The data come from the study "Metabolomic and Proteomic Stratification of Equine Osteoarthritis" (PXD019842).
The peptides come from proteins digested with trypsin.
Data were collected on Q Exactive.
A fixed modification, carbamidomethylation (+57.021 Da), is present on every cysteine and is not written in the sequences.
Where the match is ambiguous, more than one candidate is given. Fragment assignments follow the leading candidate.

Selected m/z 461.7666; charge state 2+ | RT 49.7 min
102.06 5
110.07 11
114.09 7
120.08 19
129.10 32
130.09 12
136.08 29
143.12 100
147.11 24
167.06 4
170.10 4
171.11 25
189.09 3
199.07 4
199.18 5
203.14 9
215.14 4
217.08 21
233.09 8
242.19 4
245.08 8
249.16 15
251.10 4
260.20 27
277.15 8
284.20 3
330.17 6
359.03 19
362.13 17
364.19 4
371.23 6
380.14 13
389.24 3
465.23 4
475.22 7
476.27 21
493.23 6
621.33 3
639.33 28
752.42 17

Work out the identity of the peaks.
  143.12 a_2
  129.10 y_1-H2O
  136.08 imm. Y
  639.33 y_5
  260.20 y_2
  171.11 b_2
  147.11 y_1
  217.08 int SE
  476.27 y_4
  362.13 int YSE-H2O
  752.42 y_6
  249.16 int LY-CO
  380.14 int YSE
  130.09 y_1-NH3
  277.15 int LY
  233.09 int YS-H2O
  493.23 int LYSE
  371.23 y_3-H2O
  330.17 int SEI
  102.06 imm. E
  364.19 int LYS
  242.19 y_2-H2O
  199.07 int SE-H2O
  251.10 int YS
  621.33 y_5-H2O
  284.20 b_3
  389.24 y_3
  189.09 int SE-CO

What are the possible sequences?
1) GLLYSEIK (confidence 99%)

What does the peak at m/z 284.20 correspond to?
Peak m/z 284.20 -> b_3: the first 3 residues (GLL), charge 1+.

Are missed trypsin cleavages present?
No, none.